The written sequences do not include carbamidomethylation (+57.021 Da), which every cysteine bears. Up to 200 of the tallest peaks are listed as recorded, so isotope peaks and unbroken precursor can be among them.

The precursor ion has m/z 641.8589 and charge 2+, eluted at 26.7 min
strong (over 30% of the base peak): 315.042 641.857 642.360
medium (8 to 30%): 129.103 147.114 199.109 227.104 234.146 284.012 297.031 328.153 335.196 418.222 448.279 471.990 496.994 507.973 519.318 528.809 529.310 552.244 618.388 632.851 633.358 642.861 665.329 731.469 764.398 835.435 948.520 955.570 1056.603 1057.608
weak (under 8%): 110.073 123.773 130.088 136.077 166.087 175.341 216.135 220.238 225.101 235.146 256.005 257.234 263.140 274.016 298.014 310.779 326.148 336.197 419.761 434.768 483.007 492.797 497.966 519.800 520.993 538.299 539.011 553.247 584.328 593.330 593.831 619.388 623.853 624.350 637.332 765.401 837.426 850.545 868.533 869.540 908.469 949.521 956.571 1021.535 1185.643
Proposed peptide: PETSHIVALTSK
Assignment confidence: 99%
Modified residues: none
Chemical formula: C56H95N15O19
Calculated monoisotopic mass: 1281.6929 Da
Cleavages seen: 11 of 11
From protein: Protein EVI2A (EVI2A, P22794)
Fragment ions: immonium H (110.07); y1-18 (129.10); y1-17 (130.09); y1 (147.11); a2 (199.11); y2-18 (216.14); internal SH (225.10); b2 (227.10); y2 (234.15); internal TSH (326.15); b3 (328.15); y3 (335.20); y3 13C (336.20); b8^2 (418.22); y8^2 (434.77); y4 (448.28); y5 (519.32); y10-18^2 (519.80); y10^2 (528.81); y10^2 13C (529.31); b5 (552.24); b5 13C (553.25); y11-18^2 (584.33); y11^2 (593.33); y11^2 13C (593.83); y6 (618.39); y6 13C (619.39); precursor-18^2 (632.85); precursor-18^2 13C (633.36); a6 (637.33); precursor^2 (641.86); precursor^2 13C (642.36); precursor^2 13C2 (642.86); b6 (665.33); y7 (731.47); b7 (764.40); b7 13C (765.40); b8 (835.44); y8 (868.53); y8 13C (869.54); b9 (948.52); b9 13C (949.52); y9 (955.57); y9 13C (956.57); y10 (1056.60); y10 13C (1057.61); y11 (1185.64)

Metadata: The sample was sourced from Homo sapiens. The experiment used HCD for fragmentation.